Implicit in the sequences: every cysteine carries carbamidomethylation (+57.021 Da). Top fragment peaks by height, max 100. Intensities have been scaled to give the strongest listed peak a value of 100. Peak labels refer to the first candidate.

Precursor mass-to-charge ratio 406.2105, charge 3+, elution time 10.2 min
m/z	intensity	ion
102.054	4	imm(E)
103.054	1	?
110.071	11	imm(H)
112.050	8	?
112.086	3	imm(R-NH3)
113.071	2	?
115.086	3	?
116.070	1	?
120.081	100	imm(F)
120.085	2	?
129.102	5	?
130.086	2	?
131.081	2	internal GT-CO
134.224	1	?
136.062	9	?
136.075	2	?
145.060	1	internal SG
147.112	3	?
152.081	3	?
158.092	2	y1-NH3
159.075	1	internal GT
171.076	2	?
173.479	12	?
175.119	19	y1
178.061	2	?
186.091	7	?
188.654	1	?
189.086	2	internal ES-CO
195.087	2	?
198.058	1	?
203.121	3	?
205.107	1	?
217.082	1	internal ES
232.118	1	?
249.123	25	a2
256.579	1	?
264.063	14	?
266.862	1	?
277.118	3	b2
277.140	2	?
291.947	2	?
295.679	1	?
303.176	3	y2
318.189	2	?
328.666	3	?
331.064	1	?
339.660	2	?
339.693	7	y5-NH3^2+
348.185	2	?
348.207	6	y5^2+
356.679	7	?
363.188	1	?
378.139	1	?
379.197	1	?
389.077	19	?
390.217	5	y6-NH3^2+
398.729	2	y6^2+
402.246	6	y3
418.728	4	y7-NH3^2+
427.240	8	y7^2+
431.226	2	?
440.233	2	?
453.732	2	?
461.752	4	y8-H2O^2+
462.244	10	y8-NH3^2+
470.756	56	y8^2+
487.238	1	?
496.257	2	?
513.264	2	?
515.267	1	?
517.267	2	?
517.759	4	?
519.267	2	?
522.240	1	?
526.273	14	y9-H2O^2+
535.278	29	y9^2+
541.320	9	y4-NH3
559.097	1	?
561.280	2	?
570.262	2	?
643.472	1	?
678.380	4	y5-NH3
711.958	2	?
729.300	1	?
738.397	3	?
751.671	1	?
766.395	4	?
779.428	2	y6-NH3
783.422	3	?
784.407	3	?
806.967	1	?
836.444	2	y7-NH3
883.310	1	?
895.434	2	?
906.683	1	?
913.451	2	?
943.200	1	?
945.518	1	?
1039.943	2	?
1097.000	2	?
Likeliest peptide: FESGTHRVQR, 99%
Modifications: none; Chemical formula: C51H81N19O16; Theoretical neutral mass: 1215.6109 Da; Precursor error: -1.0 ppm; From protein: Peptide chain release factor 1 (prfA, T0BNC7); Protein's organism: Alicyclobacillus acidoterrestris; Order taken from the database: H6-R7

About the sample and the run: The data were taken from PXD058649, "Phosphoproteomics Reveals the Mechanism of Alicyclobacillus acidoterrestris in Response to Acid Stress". Taxonomy: Alicyclobacillus acidoterrestris. The enzyme used for digestion was trypsin. How were the spectra acquired? On Q Exactive HF, using HCD.